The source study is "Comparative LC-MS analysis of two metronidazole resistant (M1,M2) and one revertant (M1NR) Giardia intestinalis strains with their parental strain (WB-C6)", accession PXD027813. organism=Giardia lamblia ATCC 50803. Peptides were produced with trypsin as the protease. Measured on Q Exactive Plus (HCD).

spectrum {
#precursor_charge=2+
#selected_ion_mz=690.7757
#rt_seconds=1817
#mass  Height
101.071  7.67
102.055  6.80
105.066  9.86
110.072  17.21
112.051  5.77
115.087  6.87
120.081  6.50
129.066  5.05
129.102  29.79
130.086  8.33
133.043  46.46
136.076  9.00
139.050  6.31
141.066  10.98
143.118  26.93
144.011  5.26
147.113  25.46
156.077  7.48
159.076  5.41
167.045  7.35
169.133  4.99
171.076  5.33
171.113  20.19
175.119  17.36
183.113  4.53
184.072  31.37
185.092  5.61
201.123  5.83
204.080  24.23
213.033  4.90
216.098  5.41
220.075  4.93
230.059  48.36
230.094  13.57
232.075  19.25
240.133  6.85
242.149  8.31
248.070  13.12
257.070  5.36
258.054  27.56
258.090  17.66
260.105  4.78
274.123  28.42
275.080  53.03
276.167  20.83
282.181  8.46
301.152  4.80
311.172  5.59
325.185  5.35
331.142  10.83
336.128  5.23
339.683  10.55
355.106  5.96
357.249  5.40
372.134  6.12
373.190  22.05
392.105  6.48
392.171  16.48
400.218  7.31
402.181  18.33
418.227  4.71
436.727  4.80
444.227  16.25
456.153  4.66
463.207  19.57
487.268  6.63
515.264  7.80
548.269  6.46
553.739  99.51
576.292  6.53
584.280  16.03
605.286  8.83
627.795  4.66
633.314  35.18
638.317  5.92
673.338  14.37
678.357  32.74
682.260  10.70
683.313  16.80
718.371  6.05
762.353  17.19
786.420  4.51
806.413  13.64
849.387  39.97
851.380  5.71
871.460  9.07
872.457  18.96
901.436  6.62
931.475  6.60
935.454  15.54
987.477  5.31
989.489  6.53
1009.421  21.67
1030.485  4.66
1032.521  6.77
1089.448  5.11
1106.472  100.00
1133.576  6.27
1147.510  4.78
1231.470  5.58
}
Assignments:
m/z 175.119: y1
m/z 392.171: y3
m/z 463.207: y4
m/z 576.292: y5
m/z 633.314: y6
m/z 762.353: y7
m/z 849.387: y8
m/z 1009.421: y9
m/z 1106.472: y10
m/z 553.739: y10^2
m/z 275.080: b2
m/z 372.134: b3
m/z 1089.448: y10-NH3
m/z 257.070: b2-H2O
m/z 258.054: b2-NH3
m/z 355.106: b3-NH3
m/z 133.043: a1
m/z 682.260: precursor-NH3^2
m/z 242.149: int. GLA
m/z 402.181: int. LAGC[+57.0215]
m/z 102.055: immonium E
Rank 1: C[+57.0215]NPC[+57.0215]SEGLAGC[+57.0215]R, probability 99%
Intensity explained: 40%
Measured neutral mass: 1379.537 Da
Stretches of unproven order: C1-N2, G10-C11